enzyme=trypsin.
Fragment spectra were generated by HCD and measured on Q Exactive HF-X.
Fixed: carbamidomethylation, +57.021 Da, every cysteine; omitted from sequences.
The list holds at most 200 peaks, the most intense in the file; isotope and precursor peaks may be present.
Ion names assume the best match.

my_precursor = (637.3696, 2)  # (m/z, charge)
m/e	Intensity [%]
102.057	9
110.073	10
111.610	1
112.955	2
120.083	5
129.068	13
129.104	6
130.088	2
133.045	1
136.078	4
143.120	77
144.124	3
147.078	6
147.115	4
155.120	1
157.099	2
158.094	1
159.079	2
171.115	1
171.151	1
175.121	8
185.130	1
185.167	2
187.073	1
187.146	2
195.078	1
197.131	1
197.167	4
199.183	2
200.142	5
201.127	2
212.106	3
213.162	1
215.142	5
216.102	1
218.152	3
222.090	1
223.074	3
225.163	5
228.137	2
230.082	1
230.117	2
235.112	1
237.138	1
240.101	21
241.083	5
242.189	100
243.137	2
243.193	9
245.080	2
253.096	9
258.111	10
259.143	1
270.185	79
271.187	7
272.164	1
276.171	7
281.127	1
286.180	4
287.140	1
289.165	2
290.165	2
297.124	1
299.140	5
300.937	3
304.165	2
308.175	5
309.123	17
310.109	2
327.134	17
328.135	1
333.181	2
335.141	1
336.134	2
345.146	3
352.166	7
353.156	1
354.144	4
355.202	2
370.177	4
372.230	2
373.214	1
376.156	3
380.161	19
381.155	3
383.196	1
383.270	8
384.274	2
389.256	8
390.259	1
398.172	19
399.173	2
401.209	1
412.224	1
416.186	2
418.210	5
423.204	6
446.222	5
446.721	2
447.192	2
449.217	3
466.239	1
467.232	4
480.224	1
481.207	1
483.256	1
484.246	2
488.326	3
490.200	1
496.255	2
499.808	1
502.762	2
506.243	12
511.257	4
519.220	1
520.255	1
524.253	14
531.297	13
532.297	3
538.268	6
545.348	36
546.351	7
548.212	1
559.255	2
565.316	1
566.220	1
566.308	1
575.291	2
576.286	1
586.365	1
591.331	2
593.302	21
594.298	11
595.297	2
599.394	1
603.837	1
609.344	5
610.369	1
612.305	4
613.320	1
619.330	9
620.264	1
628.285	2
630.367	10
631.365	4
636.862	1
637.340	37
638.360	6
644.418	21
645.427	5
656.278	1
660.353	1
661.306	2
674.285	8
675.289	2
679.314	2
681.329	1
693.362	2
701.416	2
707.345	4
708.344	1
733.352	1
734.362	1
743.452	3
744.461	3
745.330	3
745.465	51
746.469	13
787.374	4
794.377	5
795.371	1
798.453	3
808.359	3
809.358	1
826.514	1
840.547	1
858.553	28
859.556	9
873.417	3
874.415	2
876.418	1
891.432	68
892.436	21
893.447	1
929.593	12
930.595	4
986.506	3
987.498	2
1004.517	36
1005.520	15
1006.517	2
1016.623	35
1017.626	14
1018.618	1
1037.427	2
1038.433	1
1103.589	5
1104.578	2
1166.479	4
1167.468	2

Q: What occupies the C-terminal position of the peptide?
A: Arginine, i.e. R.

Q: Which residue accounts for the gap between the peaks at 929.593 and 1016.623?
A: The distance between the peaks is 87.030, which fits the residue mass of serine (S), 87.032.

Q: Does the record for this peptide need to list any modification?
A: No, nothing to report.

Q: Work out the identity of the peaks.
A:
175.121,y1 +R
276.171,y2 +T
389.256,y3 +I
488.326,y4 +V
545.348,y5 +G
644.418,y6 +V
745.465,y7 +T
858.553,y8 +L
929.593,y9 +A
1016.623,y10 +S
258.111,b2 +EQ
345.146,b3 +S
416.186,b4 +A
158.094,y1-NH3
259.143,y2-NH3
372.230,y3-NH3
840.547,y8-H2O
499.808,y10-H2O 2+
240.101,b2-H2O
241.083,b2-NH3
327.134,b3-H2O
398.172,b4-H2O
511.257,b5-H2O
612.305,b6-H2O
102.057,a1
230.117,a2
270.185,internal GVI
272.164,internal SAL
286.180,internal ALT
287.140,internal QSA
373.214,internal SALT
271.187,internal GVI 13C
328.135,b3-H2O 13C
390.259,y3 13C
399.173,b4-H2O 13C
546.351,y5 13C
645.427,y6 13C
746.469,y7 13C
859.556,y8 13C
930.595,y9 13C
1017.626,y10 13C

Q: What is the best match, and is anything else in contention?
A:
- EQSALTVGVITR (99%)

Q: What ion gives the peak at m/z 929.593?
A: The peak at m/z 929.593 is the ion y9, which here means the last 9 residues (ALTVGVITR), charge 1+.

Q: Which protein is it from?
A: Cell division protein FtsZ (ftsZ, A0AAW8R9A9, Carnobacterium divergens), residues 124 to 135 (shared; other genes: 1).

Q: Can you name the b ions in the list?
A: b2, b3 and b4.

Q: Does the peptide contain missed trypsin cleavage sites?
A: No, none.